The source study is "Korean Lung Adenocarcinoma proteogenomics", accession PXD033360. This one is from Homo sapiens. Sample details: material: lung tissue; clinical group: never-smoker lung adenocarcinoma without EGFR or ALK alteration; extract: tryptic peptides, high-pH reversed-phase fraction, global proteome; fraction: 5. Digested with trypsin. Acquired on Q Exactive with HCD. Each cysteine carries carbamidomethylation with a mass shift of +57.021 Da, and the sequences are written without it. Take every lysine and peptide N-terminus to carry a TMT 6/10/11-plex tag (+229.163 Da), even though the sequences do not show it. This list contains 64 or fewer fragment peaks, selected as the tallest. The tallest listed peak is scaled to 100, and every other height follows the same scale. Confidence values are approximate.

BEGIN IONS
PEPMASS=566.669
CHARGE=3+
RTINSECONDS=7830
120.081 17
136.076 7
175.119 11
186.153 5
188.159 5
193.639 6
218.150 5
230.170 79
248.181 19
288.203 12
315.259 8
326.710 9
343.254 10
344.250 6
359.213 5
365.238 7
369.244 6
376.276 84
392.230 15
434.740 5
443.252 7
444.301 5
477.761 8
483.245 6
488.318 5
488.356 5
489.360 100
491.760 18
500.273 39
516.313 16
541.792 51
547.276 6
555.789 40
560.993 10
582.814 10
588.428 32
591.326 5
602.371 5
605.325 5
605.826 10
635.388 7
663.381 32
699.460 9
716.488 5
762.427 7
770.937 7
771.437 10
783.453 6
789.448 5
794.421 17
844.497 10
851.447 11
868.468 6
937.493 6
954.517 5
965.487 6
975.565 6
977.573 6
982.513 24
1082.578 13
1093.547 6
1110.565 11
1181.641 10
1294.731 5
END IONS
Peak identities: {"120.081": "F immonium", "193.639": "b1²⁺", "230.170": "tag ion", "376.276": "y1", "434.740": "b5²⁺", "483.245": "b6-NH3²⁺", "489.360": "y2", "491.760": "b6²⁺", "516.313": "b2-NH3", "547.276": "b7-NH3²⁺", "555.789": "b7²⁺", "560.993": "prec-NH3³⁺", "588.428": "y3", "605.325": "b8²⁺", "663.381": "b3-NH3", "699.460": "y4-NH3", "716.488": "y4", "794.421": "b4-NH3", "851.447": "b5-NH3", "868.468": "b5", "954.517": "a6", "965.487": "b6-NH3", "982.513": "b6", "1082.578": "a7", "1093.547": "b7-NH3", "1110.565": "b7"}
Proposed sequence: RFFMGNQVLK
Match probability: 0.99
Other candidates: none
Mods: only the fixed ones | Elemental formula: C73[13C]8H130N18[15N]2O17S | Calculated monoisotopic mass: 1696.9853 Da | Share of listed intensity explained: 61% | Bond coverage: 6 of 9 | Protein match: X-ray repair cross-complementing protein 5 (XRCC5, P13010) | Residues: 354-363 | Protein's organism: Homo sapiens